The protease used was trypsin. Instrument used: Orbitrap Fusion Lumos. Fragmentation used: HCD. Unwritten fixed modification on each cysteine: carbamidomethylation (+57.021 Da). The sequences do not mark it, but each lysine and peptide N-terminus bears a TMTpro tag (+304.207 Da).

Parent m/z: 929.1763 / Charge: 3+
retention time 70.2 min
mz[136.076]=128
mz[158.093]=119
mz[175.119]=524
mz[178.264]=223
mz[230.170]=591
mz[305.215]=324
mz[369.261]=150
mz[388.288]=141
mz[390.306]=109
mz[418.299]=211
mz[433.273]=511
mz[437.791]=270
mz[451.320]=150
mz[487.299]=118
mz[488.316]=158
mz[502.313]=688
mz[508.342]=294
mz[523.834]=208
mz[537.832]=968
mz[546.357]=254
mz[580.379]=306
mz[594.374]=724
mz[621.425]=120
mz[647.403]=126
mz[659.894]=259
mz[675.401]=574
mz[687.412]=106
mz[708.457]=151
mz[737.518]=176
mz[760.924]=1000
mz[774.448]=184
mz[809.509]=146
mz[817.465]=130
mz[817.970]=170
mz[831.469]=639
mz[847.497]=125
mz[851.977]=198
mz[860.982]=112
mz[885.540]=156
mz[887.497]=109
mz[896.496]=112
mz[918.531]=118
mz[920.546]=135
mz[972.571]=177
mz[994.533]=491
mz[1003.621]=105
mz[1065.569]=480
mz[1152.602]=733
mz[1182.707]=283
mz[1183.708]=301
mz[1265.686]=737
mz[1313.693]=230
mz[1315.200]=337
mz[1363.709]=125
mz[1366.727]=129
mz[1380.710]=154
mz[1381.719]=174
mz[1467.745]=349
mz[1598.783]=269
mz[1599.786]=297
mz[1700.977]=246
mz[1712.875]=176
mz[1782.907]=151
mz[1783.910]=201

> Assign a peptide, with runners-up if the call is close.
1. KHEALMSDLSAYGSSIQALR - 99%

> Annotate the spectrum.
760.924: b_8 2+
537.832: b_4 2+
1265.686: y_12
1152.602: y_11
594.374: b_5 2+
502.313: b_3 2+
831.469: y_8
175.119: y_1
994.533: y_9
1065.569: y_10
1467.745: y_14
305.215: intact tag
1599.786: y_15 iso1
437.791: b_2 2+
1598.783: y_15
659.894: b_6 2+
1783.910: y_17 iso1
851.977: b_10-H2O 2+
774.448: y_7
737.518: b_1
1381.719: y_13 iso1
817.970: b_9 2+ iso1
1380.710: y_13
1782.907: y_17
369.261: b_1 2+
817.465: b_9 2+
136.076: Imm-Y
158.093: y_1-NH3
487.299: y_4
860.982: b_10 2+
896.496: b_11 2+
887.497: b_11-H2O 2+
687.412: y_6
1003.621: b_3